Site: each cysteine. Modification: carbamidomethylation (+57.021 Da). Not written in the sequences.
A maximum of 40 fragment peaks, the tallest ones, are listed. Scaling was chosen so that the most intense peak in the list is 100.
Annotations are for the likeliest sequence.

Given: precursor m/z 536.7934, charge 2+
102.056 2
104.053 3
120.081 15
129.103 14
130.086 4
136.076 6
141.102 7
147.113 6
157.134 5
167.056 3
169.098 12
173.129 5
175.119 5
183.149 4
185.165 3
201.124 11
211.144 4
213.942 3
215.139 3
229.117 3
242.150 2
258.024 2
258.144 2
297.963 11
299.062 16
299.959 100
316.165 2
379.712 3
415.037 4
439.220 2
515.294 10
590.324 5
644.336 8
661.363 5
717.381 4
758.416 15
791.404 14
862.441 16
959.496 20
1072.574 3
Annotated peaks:
| m/z | ion |
|---|---|
| 175.12 | y1+ +R |
| 515.29 | y5+ |
| 644.34 | y6+ +E |
| 791.40 | y7+ +F |
| 862.44 | y8+ +A |
| 959.50 | y9+ +P |
| 211.14 | b2+ +LP |
| 183.15 | a2+ |
| 1072.57 | prec+ |
| 316.17 | internal-PAF |
| 102.06 | imm E |
| 120.08 | imm F |
Hits:
- LPAFEGVSPR (99%)
PTMs: none
Formula: C49H77N13O14
Mass error: +0.9 ppm
Share of listed intensity explained: 29%
Cleavages seen: 6 of 9
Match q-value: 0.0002
Species: Trypanosoma brucei
Order taken from the database: G6-P9

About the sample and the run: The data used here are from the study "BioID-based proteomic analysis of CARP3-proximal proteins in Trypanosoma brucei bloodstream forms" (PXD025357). The sample under study is from Trypanosoma brucei. Cleaved with trypsin. These spectra were measured on Q Exactive. The peak lists were processed by MaxQuant, which moves fragments of known charge to their 1+ m/z.